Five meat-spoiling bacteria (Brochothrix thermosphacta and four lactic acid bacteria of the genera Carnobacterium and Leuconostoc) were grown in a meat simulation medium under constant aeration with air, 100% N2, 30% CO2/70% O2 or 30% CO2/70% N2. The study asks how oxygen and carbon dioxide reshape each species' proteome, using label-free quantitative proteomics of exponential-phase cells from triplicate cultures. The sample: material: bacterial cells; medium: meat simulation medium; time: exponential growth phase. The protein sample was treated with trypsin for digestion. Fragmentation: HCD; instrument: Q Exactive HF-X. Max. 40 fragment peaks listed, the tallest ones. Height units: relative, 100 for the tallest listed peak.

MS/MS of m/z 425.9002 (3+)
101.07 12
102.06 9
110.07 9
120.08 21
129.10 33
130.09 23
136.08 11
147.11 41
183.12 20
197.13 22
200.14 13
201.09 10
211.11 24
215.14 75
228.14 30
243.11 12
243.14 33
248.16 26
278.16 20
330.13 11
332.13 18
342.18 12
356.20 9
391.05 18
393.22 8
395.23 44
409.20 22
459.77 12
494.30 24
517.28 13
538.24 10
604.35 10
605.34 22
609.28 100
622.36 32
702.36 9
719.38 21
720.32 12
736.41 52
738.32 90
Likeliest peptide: ELDYRPNVAAK (prob. 90%)
Chemical formula: C56H90N16O18; Calculated monoisotopic mass: 1274.6619 Da; Intensity explained: 22%; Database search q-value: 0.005; Observed mass: 1274.679 Da; Order not shown by the fragments: E1-L2, Y4-A10
What each peak is:
y1: 147.11
y8²⁺: 459.77
y9²⁺: 517.28
b2: 243.14
y1-NH3: 130.09
a1: 102.06
a2: 215.14
Y immonium: 136.08